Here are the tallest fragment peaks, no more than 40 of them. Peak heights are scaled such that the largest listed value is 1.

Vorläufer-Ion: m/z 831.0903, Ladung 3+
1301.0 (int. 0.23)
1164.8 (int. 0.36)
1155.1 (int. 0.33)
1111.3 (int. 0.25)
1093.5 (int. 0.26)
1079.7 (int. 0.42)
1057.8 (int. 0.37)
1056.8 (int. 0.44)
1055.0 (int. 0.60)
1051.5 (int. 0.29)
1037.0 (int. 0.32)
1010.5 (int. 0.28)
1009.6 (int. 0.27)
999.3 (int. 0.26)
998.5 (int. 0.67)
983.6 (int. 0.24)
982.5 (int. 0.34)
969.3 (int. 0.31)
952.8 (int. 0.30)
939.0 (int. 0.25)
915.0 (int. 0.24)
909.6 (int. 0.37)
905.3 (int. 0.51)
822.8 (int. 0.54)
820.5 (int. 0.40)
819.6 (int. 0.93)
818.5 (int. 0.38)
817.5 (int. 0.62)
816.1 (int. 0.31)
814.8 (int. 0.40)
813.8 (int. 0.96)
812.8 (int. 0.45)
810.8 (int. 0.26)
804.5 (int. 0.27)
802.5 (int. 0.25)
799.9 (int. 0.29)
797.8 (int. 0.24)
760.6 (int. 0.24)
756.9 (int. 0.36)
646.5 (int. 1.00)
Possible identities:
1. VSTSVNSPTVDIVIDM[+15.9949]GNPFLNR	90%
Elemental formula: C107H175N29O37S
Theoretical neutral mass: 2490.2424 Da
Intensity explained: 20%
Bonds covered: 5 of 22
Protein match: Uncharacterized protein (SELMODRAFT_141946, D8QWX3)
Protein positions: 6-28
Protein's organism: Selaginella moellendorffii
Order taken from the database: V1-V5, S7-I14, D15-M16, G17-N18, P19-R23
Fragment ions: 646.5 -> y5 | 817.5 -> y7 | 1079.7 -> y9 | 952.8 -> y17^2 | 1009.6 -> y18^2 | 760.6 -> y6 or y13^2 | 818.5 -> y7 isotope

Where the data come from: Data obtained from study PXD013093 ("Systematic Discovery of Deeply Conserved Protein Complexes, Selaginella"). Organism(s): Selaginella moellendorffii. Sample conditions: run type: fraction series; material: green tissue; extract: native protein extract, size exclusion chromatography; fraction: SEC fraction 12. Proteins were digested with trypsin. Spectra were acquired on Orbitrap Fusion Lumos. Fragments were measured at unit resolution, so match them within 0.5 m/z.